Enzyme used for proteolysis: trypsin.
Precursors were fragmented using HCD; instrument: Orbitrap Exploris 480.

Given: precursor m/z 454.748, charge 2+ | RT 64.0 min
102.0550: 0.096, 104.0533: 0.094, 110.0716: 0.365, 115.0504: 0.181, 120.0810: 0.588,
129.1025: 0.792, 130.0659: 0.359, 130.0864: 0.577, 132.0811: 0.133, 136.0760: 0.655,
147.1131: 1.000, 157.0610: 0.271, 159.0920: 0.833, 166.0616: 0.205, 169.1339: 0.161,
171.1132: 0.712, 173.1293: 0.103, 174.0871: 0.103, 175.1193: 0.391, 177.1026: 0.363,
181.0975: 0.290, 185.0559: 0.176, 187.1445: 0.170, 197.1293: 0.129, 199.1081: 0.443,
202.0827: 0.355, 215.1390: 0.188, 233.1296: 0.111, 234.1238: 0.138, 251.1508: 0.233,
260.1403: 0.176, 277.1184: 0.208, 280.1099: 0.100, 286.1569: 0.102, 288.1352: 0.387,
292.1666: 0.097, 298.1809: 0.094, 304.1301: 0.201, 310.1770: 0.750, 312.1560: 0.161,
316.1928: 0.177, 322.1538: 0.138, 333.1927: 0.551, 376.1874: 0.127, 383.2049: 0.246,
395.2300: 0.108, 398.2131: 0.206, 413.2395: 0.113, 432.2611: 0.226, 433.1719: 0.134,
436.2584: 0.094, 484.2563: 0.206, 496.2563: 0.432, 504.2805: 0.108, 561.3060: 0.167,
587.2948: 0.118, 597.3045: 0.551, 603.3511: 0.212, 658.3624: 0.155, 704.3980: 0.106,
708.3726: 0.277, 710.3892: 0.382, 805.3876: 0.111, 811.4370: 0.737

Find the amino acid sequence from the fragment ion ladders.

The 2+ precursor at m/z 454.748 corresponds to a neutral mass of 907.481 Da.

From the C-terminus, the y series, with water plus one proton (19.018) as its origin:
y1 147.1131: +128.0953 = K
y2 310.1770: +163.0639 = Y
y3 496.2563: +186.0793 = W
y4 597.3045: +101.0482 = T
y5 710.3892: +113.0847 = L/I
y6 811.4370: +101.0478 = T
Mass difference, last y ion to MH+: 97.05 = P

b ladder from the N-terminus, baseline proton = 1.007:
b2 199.1081: +198.1008 = perhaps P + T (order unknown)
b4 413.2395: +214.1314 = perhaps L/I + T (order unknown)
Between the last b ion and the whole peptide (MH+ - H2O): 477.24 = a gap that this step does not resolve

The assignment is PTITWYK, and calculation gives its mass as 907.480 Da. These steps cannot tell L from I.

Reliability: 0.99
Fragment assignments: 129.1025 -> y1-18, 130.0864 -> y1-17, 136.0760 -> imm. Y, 147.1131 -> y1, 159.0920 -> imm. W, 171.1132 -> a2, 181.0975 -> b2-18, 187.1445 -> int(TI-28), 197.1293 -> int(TI-18), 199.1081 -> b2, 215.1390 -> int(TI), 260.1403 -> int(TW-28), 288.1352 -> int(TW), 292.1666 -> y2-18, 310.1770 -> y2, 395.2300 -> b4-18, 413.2395 -> b4, 496.2563 -> y3, 597.3045 -> y4, 710.3892 -> y5, 811.4370 -> y6